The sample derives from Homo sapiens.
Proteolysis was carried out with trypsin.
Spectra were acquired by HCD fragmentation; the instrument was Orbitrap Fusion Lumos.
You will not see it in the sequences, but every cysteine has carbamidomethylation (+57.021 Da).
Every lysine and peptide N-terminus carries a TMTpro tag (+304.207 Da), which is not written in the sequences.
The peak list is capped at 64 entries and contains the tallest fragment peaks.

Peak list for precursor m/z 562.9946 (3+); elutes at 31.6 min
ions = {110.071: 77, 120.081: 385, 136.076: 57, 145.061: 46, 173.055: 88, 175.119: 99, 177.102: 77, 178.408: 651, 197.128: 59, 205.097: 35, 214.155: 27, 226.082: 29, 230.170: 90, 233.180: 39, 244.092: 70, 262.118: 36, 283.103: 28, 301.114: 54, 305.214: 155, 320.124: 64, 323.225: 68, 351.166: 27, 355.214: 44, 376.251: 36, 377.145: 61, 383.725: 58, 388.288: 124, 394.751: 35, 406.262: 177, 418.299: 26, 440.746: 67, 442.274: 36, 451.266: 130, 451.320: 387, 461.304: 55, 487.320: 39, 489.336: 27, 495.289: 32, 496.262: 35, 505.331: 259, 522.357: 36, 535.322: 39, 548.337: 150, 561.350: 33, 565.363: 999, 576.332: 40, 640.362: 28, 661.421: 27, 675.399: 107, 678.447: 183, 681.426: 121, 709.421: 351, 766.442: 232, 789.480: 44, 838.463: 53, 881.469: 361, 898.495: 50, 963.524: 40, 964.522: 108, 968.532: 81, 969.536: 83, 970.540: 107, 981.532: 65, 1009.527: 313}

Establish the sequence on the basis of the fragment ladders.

The neutral mass is 1685.962 Da for the 3+ precursor at m/z 562.9946.

y ladder, read from the C-terminal end, beginning with water plus a proton (19.018):
y1 451.320: +432.302 = K(+304.21)
y2 565.363: +114.043 = N
y3 678.447: +113.084 = L/I
Gap from the last y ion to MH+: 1008.52 = residues not identified by this step

b-ion ladder, read starting at the N-terminus, from a single proton (1.007):
b1 406.262: +405.255 = T with the terminal +304.21
b2 505.331: +99.069 = V
b4 709.421: +204.090 = possibly F + G (order not shown)
b5 766.442: +57.021 = G
b6 881.469: +115.027 = D
b7 1009.527: +128.058 = Q
Last b -> MH+ - H2O (whole peptide): 659.43 = residues not identified by this step

These steps get as far as TV<204.090>GDQLNK, leaving the gaps open. Mass does not tell L from I, so L stands for either.

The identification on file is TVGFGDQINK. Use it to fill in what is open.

204.090 Da is GF, whose residues add up to 204.090.
Its calculated mass is 1685.960 Da, and the precursor gives 1685.962.

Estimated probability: 0.99
Matched peaks: y2 = 565.36, y1 = 451.32, immonium F = 120.08, b6 = 881.47, b4 = 709.42, b7 = 1009.53, b2 = 505.33, b5 = 766.44, y3 = 678.45, b1 = 406.26, whole tag = 305.21, y2-17 = 548.34, a4 = 681.43, int(GD) = 173.06, int(GF-28) = 177.10, int(DQ) = 244.09, a7 = 981.53, int(FGD) = 320.12, int(GFGD) = 377.15, int(GDQ) = 301.11, int(GD-28) = 145.06, y4-17 = 789.48, b2-18 = 487.32, int(GFG) = 262.12, int(GF) = 205.10, y3-17 = 661.42